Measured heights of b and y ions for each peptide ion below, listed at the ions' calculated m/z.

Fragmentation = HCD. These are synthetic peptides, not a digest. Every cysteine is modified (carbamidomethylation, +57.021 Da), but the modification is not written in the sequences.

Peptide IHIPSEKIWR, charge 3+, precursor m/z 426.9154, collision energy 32
175.119 (18) <y1+>
237.645 (3) <y3++>
251.150 (100) <b2+>
301.692 (6) <y4++>
361.198 (42) <y2+>
364.234 (29) <b3+>
366.214 (1) <y5++>
403.232 (2) <b7++>
409.730 (9) <y6++>
458.256 (88) <y7++>
474.282 (54) <y3+>
514.798 (12) <y8++>
548.319 (1) <b5+>
583.327 (1) <y9++>
602.377 (18) <y4+>
677.362 (1) <b6+>
731.420 (9) <y5+>
805.457 (1) <b7+>
818.452 (21) <y6+>
915.505 (35) <y7+>
1028.589 (1) <y8+>

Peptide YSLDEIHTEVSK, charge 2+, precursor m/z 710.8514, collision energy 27
147.113 (47) <y1+>
234.145 (40) <y2+>
251.103 (46) <b2+>
333.213 (15) <y3+>
462.256 (18) <y4+>
479.214 (14) <b4+>
529.262 (33) <y9++>
563.304 (41) <y5+>
585.804 (94) <y10++>
608.256 (21) <b5+>
629.320 (100) <y11++>
637.799 (13) <b11++>
700.362 (78) <y6+>
813.446 (39) <y7+>
942.489 (31) <y8+>
959.447 (17) <b8+>
1057.516 (64) <y9+>
1170.600 (31) <y10+>
1187.558 (24) <b10+>
1257.632 (25) <y11+>

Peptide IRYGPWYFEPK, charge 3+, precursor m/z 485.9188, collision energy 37
147.113 (15) <y1+>
217.132 (1) <b3++>
244.166 (100) <y2+>
245.642 (2) <b4++>
260.642 (1) <y4++>
270.192 (9) <b2+>
294.169 (6) <b5++>
342.174 (1) <y5++>
373.208 (36) <y3+>
387.208 (3) <b6++>
433.256 (3) <b3+>
468.740 (1) <b7++>
483.740 (1) <y7++>
490.277 (56) <b4+>
520.277 (19) <y4+>
587.330 (5) <b5+>
671.833 (1) <y10++>
683.340 (16) <y5+>
773.409 (19) <b6+>
869.419 (3) <y6+>
936.473 (2) <b7+>
1083.541 (1) <b8+>

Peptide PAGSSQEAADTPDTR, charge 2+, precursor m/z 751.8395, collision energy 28
169.097 (22) <b2+>
226.119 (15) <b3+>
276.167 (100) <y2+>
313.151 (20) <b4+>
400.183 (10) <b5+>
488.246 (39) <y4+>
528.241 (12) <b6+>
589.294 (69) <y5+>
639.284 (16) <y12++>
657.284 (24) <b7+>
667.795 (9) <y13++>
704.321 (27) <y6+>
728.321 (19) <b8+>
775.358 (31) <y7+>
846.395 (31) <y8+>
914.385 (39) <b10+>
975.438 (30) <y9+>
1015.433 (20) <b11+>
1103.496 (25) <y10+>
1190.528 (21) <y11+>
1227.512 (33) <b13+>
1334.582 (31) <y13+>
1405.619 (9) <y14+>